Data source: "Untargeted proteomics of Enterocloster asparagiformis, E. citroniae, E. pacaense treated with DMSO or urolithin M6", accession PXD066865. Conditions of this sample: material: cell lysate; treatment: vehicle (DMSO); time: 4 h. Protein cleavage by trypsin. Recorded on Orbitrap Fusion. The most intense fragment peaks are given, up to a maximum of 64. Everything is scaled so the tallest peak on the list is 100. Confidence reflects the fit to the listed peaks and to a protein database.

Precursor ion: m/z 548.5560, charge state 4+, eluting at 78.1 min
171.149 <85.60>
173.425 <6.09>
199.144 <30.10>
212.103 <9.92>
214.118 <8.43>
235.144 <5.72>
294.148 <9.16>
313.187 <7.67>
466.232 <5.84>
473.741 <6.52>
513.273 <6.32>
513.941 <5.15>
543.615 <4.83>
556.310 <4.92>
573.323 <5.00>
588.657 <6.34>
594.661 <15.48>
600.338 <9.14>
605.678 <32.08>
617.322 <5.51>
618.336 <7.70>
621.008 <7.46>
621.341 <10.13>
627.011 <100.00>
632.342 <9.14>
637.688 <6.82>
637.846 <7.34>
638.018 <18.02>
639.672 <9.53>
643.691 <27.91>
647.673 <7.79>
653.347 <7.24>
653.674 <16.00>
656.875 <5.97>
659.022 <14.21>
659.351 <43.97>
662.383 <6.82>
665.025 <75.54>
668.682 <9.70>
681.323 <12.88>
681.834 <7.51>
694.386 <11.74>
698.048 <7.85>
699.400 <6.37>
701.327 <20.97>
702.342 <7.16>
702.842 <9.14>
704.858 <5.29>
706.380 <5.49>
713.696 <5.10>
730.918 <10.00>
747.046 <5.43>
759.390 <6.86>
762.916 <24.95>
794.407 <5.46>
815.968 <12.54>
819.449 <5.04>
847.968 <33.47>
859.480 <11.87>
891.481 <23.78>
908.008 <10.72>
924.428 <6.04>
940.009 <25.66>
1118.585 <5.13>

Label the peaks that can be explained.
[(294.148, "y2"), (466.232, "y4"), (681.323, "y6"), (794.407, "y7"), (1118.585, "y11"), (637.846, "y12²⁺"), (694.386, "y13²⁺"), (762.916, "y14²⁺"), (847.968, "y16²⁺"), (891.481, "y17²⁺"), (594.661, "y17³⁺"), (940.009, "y18²⁺"), (627.011, "y18³⁺"), (665.025, "y19³⁺"), (698.048, "y20³⁺"), (199.144, "b2"), (313.187, "b3"), (699.400, "b14²⁺"), (617.322, "y6-CH4SO"), (730.918, "y14-CH4SO²⁺"), (815.968, "y16-CH4SO²⁺"), (908.008, "y18-CH4SO²⁺"), (171.149, "a2"), (212.103, "internal-NP"), (214.118, "internal-VN")]

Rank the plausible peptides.
1. VVNPSGLHLRPAGVLSQTAM[Oxidation]K, 99%